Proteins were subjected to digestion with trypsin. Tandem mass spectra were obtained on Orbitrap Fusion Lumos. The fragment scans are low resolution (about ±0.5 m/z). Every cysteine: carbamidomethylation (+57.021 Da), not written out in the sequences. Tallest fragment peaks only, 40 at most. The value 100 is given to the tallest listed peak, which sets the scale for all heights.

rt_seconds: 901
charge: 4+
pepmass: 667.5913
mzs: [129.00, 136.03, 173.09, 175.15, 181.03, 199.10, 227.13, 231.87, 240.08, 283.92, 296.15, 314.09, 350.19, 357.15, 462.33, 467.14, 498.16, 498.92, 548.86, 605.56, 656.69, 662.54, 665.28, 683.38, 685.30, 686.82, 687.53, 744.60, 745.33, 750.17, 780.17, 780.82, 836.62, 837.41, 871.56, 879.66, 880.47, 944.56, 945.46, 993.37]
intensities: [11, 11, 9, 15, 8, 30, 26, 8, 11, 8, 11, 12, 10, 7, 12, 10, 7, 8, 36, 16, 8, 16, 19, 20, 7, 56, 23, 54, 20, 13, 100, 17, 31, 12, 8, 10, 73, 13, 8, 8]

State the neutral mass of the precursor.
2666.336 Da, from (m/z − 1.00728) × 4.

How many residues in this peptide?
Number of residues: 23.

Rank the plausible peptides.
{"EKQPTVPESLADYITAAYVEMRR": "99%"}

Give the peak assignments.
mz,ion
136.03,Imm-Y
175.15,y1
231.87,y3^2
240.08,b2-18
296.15,y4^2
462.33,y3
498.16,y8^2
498.92,b9^2
548.86,y9^2
605.56,y10^2
662.54,y17^3
683.38,b6
686.82,y11^2
744.60,y12^2
780.17,y13^2
836.62,y14^2
944.56,y16^2
993.37,y17^2

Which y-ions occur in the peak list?
y1, y3, y4, y8, y9, y10, y11, y12, y13, y14, y16 and y17.

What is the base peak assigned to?
The annotation at m/z 780.17 is y13^2, which stands for the last 13 residues (ADYITAAYVEMRR), charge 2+.

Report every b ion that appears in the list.
b6 and b9.